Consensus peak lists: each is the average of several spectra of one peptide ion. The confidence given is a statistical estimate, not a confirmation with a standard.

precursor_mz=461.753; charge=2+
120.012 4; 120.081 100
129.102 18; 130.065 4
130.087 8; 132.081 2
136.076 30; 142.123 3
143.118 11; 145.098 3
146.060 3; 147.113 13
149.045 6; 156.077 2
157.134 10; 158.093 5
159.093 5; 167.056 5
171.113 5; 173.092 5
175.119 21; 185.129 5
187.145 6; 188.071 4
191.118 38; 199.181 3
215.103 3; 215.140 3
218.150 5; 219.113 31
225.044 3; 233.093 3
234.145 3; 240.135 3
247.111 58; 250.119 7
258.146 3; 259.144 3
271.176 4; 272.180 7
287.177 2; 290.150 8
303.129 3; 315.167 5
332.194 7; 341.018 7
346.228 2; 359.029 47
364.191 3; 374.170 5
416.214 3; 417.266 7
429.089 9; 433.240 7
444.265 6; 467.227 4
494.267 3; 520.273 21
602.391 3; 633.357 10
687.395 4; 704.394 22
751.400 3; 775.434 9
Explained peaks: y1 +K (147.113); y2 +A (218.150); y3 +N (332.194); y4 +T (433.240); y5 +S (520.273); y6 +L (633.357); y7 +A (704.394); y8 +A (775.434); b2 +FA (219.113); b3 +A (290.150); y1-18 (129.102); y1-17 (130.087); y3-17 (315.167); y4-17 (416.214); a2 (191.118); internal-AL-28 (157.134); internal-AL (185.129); internal-STN (303.129); internal-STNA (374.170); Imm-F (120.081)
Sequence: FAALSTNAK (high)
Formula: C41H67N11O13
Calculated monoisotopic mass: 921.4920 Da
Share of listed intensity explained: 50%

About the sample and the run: Source organism: Escherichia coli. Peptide fragmentation: HCD.